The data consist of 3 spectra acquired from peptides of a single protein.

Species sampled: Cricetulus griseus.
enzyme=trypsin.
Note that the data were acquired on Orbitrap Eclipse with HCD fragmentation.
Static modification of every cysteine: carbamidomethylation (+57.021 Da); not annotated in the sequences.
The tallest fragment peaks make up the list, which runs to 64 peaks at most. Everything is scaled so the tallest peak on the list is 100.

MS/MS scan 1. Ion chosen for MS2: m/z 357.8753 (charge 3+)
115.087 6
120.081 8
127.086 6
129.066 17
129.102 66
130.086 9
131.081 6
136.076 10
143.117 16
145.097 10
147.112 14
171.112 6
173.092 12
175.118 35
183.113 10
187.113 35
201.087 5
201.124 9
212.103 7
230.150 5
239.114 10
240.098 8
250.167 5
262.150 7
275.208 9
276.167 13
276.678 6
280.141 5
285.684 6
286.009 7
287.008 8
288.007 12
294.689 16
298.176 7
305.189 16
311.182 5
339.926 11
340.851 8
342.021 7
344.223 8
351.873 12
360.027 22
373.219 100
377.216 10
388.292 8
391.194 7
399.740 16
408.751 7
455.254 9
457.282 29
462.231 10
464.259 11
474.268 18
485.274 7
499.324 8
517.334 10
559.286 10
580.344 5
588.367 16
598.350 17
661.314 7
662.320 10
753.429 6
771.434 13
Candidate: ATKPSLTPTR [confident]
Interpreted peaks: {"a2": 145.097, "b2": 173.092, "y1": 175.118, "y3²⁺": 187.113, "y2": 276.167, "internal-PSL": 298.176, "precursor-H2O³⁺": 351.873, "y3": 373.219, "y7-H2O²⁺": 377.216, "y4": 474.268, "b5": 485.274, "b6-H2O": 580.344, "b6": 598.350, "y7-H2O": 753.429, "y7": 771.434}

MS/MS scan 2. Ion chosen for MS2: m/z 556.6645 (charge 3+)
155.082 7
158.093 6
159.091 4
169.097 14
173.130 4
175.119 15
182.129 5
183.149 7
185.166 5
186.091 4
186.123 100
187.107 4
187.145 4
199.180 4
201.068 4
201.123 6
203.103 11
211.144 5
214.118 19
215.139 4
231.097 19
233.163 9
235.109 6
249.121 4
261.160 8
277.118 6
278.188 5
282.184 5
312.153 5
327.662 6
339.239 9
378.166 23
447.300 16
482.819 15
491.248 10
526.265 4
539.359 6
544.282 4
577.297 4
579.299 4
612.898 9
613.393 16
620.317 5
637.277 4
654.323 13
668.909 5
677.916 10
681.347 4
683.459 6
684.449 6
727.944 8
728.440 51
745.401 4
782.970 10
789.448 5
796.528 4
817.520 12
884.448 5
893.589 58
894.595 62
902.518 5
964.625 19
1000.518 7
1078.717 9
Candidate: NVTEFLAPLKPVAIR [confident]
Interpreted peaks: {"y1-NH3": 158.093, "y1": 175.119, "a2": 186.123, "b2": 214.118, "y5²⁺": 278.188, "internal-PLK": 339.239, "internal-TEF": 378.166, "y8²⁺": 447.300, "y9²⁺": 482.819, "internal-TEFL": 491.248, "y10²⁺": 539.359, "y11²⁺": 612.898, "y12-NH3²⁺": 668.909, "y6": 683.459, "y13²⁺": 727.944, "y7": 796.528, "y8": 893.589, "y8 isotope": 894.595, "y9": 964.625}

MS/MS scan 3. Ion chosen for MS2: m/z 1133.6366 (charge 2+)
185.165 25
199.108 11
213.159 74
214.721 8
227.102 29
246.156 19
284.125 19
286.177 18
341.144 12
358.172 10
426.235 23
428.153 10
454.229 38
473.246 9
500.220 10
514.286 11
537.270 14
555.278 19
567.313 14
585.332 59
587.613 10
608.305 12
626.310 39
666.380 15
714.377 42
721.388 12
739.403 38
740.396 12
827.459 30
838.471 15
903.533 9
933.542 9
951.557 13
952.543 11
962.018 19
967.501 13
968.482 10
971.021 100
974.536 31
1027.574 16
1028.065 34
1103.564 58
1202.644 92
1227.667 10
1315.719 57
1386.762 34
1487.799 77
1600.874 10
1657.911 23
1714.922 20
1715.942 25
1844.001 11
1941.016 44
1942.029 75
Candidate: VLLPEGGITAIVEFLEPLEAR [confident]
Interpreted peaks: {"a2": 185.165, "internal-PE-CO": 199.108, "b2": 213.159, "internal-PE": 227.102, "y2": 246.156, "internal-PEG": 284.125, "internal-ITA": 286.177, "internal-PEGG": 341.144, "y3-NH3": 358.172, "internal-PEGGI": 454.229, "internal-PEGGIT": 555.278, "y5": 585.332, "b7": 666.380, "y6": 714.377, "y7": 827.459, "b10-H2O": 933.542, "b10": 951.557, "y18-H2O²⁺": 962.018, "y18²⁺": 971.021, "y8": 974.536, "y19²⁺": 1027.574, "y9": 1103.564, "y10": 1202.644, "y11": 1315.719, "y12": 1386.762, "y13": 1487.799, "y14": 1600.874, "y15": 1657.911, "y16": 1714.922, "y17": 1844.001, "y18": 1941.016, "y18 isotope": 1942.029}

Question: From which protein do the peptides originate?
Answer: Probable RNA-binding protein 19 (Rbm19, G3GU41).

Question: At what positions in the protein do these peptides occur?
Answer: NVTEFLAPLKPVAIR (308-322), VLLPEGGITAIVEFLEPLEAR (613-633), ATKPSLTPTR (805-814).

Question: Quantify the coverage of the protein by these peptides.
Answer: The coverage comes to 46 of 954 residues, or 5%.